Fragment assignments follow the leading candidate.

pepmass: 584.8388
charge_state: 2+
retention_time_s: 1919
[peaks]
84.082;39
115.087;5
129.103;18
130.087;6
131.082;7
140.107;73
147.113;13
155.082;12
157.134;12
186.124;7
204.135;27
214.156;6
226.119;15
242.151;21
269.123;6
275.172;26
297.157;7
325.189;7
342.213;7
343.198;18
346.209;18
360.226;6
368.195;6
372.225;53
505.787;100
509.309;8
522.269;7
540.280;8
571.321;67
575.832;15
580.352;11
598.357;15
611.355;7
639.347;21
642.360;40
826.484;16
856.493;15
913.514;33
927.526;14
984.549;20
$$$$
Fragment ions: 147.113 is y1 +K, 204.135 is y2 +G, 275.172 is y3 +A, 346.209 is y4 +A, 571.321 is y6 +PQ, 642.360 is y7 +A, 826.484 is y8 +K[+56.0262], 927.526 is y9 +T, 984.549 is y10 +G, 242.151 is b2 +K[+56.0262]G, 343.198 is b3 +T, 598.357 is b5 +K[+56.0262]A, 129.103 is y1-H2O, 130.087 is y1-NH3, 186.124 is y2-H2O, 325.189 is b3-H2O, 509.309 is b4-H2O, 580.352 is b5-H2O, 157.134 is a1, 214.156 is a2, 575.832 is parent-H2O++, 226.119 is int PQ, 297.157 is int APQ, 368.195 is int APQA, 84.082 is imm. K-NH3
Proposed sequence: K[+56.0262]GTK[+56.0262]APQAAGK [0.80]; else [+56.0262]-KGTK[+56.0262]APQAAGK [0.10]
Source protein: Obg-like ATPase 1 (OLA1, Q9NTK5); Measured neutral mass: 1167.663 Da

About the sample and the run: Organism(s): Homo sapiens. Conditions of this sample: strain: U2OS; material: cells (histone gel bands from total extract). Enzyme used for proteolysis: trypsin. Acquired on Q Exactive HF with HCD.